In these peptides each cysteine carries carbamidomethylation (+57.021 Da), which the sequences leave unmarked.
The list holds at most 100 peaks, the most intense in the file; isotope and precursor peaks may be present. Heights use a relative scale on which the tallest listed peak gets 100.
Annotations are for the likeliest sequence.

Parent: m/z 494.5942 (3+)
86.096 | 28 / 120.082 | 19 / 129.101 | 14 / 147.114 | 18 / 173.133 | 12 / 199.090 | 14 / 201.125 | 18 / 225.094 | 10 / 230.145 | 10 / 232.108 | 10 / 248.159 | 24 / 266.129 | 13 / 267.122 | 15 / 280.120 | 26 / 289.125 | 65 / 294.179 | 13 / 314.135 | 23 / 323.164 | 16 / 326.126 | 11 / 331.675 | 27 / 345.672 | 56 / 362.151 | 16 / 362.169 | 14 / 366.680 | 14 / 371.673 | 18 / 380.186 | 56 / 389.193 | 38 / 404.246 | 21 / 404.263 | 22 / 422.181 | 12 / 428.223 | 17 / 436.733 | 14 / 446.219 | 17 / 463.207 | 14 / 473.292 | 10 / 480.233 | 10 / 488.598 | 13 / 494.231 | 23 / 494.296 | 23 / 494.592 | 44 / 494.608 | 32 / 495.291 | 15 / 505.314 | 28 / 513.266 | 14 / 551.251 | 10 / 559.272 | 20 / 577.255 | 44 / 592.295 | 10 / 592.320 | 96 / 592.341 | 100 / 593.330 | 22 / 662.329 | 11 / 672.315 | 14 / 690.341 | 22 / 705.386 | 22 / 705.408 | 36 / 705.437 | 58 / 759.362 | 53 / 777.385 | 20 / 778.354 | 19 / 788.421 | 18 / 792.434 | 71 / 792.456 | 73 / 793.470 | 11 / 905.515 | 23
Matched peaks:
86.096: L/I immonium
129.101: y1-H2O
147.114: y1
201.125: internal LS
225.094: b2
232.108: b4²⁺
248.159: y2
280.120: b5-H2O²⁺
289.125: b5²⁺
345.672: b6²⁺
362.151: b3
380.186: b7-H2O²⁺
389.193: b7²⁺
404.246: y4
463.207: b4
480.233: b9-H2O²⁺
488.598: p-H2O³⁺
494.592: p³⁺
559.272: b11-H2O²⁺
577.255: b5
592.320: y6
672.315: b6-H2O
690.341: b6
705.408: y7
759.362: b7-H2O
792.456: y8
905.515: y9
Top candidate: HSHTNLSISTGVTK, almost certain, 99%
Modified residues: none | Chemical formula: C62H104N20O22 | Monoisotopic mass: 1480.7634 Da | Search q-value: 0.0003 | Source protein: LINE-1 type transposase domain-containing protein 1 (L1TD1, Q5T7N2) | Organism: Homo sapiens | Residues the ladder does not order: H1-S2, S9-T10, G11-V12

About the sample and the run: Derived from Homo sapiens. Experimental condition: strain: 201B7 induced pluripotent stem cell line (passage 32); material: cell lysate tryptic digest. Cleavage enzyme: trypsin. The mass spectrometer was TripleTOF 5600.